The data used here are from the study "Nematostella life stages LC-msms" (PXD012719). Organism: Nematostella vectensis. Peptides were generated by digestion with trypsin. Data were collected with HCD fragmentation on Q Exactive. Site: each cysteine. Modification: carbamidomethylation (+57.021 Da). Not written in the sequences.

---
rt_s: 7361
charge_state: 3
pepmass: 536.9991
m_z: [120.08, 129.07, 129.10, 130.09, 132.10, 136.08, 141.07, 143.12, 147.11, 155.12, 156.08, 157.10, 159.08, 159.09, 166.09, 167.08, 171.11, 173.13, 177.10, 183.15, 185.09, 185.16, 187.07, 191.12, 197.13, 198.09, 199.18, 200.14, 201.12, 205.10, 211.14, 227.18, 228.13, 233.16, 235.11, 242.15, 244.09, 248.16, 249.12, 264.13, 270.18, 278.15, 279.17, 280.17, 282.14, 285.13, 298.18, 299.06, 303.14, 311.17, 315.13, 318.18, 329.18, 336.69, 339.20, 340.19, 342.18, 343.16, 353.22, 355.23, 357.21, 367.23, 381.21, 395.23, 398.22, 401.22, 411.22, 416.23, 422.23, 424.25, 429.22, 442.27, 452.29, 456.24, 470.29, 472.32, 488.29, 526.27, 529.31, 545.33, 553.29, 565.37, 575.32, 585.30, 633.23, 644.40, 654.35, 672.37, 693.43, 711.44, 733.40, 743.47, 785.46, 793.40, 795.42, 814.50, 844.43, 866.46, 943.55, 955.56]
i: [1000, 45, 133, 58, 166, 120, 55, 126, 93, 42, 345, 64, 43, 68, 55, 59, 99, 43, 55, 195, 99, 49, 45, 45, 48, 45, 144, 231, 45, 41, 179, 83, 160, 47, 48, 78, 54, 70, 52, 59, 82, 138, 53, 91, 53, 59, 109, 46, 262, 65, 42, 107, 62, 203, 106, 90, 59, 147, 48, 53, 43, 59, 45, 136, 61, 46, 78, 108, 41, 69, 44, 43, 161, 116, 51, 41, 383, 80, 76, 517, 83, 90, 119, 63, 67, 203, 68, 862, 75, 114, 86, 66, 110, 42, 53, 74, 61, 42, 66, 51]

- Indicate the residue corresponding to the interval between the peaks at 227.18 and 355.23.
  The spacing of 128.05 matches glutamine (Q), whose residue mass is 128.06.

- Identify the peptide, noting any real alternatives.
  {"ILQSIVGILPSPIMK": "firm"}

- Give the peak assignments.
  147.11,y1+
278.15,y2+
488.29,y4+
575.32,y5+
672.37,y6+
336.69,y6++
785.46,y7+
955.56,y9+
227.18,b2+
355.23,b3+
442.27,b4+
711.44,b7+
129.10,y1-H2O+
130.09,y1-NH3+
424.25,b4-H2O+
693.43,b7-H2O+
199.18,a2+
264.13,internal PSP-H2O
270.18,internal IVG
282.14,internal PSP
298.18,internal LPS
311.17,internal LQS-H2O
329.18,internal LQS
342.18,internal PIM
357.21,internal SIVG
395.23,internal LPSP
429.22,internal SPIM
526.27,internal PSPIM